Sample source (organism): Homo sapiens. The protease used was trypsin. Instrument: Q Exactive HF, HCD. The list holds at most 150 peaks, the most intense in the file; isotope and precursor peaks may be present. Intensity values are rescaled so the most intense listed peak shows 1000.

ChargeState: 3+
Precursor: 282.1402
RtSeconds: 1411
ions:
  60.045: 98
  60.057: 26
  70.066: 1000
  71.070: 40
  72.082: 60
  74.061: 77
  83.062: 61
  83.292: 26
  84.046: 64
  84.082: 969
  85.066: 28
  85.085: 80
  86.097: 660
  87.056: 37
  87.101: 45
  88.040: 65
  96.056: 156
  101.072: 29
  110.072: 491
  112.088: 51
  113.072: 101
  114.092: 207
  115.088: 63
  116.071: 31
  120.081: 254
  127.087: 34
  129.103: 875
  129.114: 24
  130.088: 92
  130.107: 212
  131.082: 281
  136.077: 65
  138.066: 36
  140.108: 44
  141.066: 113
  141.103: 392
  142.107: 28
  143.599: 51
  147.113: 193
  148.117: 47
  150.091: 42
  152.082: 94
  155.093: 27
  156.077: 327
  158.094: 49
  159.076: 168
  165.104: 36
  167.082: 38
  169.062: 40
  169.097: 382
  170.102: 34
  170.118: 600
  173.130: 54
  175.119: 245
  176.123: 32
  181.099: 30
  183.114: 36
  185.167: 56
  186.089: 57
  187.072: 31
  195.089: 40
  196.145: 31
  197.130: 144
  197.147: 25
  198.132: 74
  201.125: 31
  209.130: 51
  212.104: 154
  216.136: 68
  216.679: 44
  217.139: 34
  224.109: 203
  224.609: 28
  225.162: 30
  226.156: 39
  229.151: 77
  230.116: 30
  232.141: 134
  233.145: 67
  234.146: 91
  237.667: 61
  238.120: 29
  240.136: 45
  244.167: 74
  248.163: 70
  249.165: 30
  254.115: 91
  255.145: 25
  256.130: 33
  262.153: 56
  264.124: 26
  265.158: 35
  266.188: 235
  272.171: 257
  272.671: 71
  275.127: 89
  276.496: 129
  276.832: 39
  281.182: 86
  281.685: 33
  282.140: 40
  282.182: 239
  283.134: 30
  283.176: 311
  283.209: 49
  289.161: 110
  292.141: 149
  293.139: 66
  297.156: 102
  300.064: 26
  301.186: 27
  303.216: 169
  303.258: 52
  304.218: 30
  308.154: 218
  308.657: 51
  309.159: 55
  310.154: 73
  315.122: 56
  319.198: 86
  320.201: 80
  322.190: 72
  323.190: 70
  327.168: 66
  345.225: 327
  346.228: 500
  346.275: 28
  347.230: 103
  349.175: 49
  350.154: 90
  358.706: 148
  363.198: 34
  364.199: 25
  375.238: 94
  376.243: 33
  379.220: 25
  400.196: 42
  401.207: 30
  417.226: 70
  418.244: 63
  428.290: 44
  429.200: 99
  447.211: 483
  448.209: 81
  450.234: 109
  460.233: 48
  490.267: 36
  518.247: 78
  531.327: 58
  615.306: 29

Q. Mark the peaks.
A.
* 70.066 = immonium P
* 110.072 = immonium H
* 447.211 = y4
* 156.077 = y1
* 131.082 = a2
* 308.154 = y6^2
* 224.109 = y4^2
* 159.076 = b2
* 212.104 = b3-H2O
* 292.141 = PGH internal
* 141.066 = b2-H2O
* 429.200 = y4-H2O
* 60.045 = immonium S
* 350.154 = y3
* 275.127 = y2-H2O
* 518.247 = y5
* 327.168 = b4
* 293.139 = y2
* 308.657 = y6^2 isotope
* 460.233 = PAPGH internal
* 240.136 = APA internal
* 282.140 = precursor^3
* 71.070 = immonium P isotope
* 138.066 = y1-H2O
* 256.130 = SAP internal
* 230.116 = b3
* 238.120 = SAP-H2O internal
* 615.306 = y6
* 224.609 = y4^2 isotope

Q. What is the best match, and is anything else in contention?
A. ASAPAPGHH
Estimated probability: 99%
Other contenders: none in contention

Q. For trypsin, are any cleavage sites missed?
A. No site was missed.

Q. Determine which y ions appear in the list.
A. y1, y2, y3, y4, y5 and y6.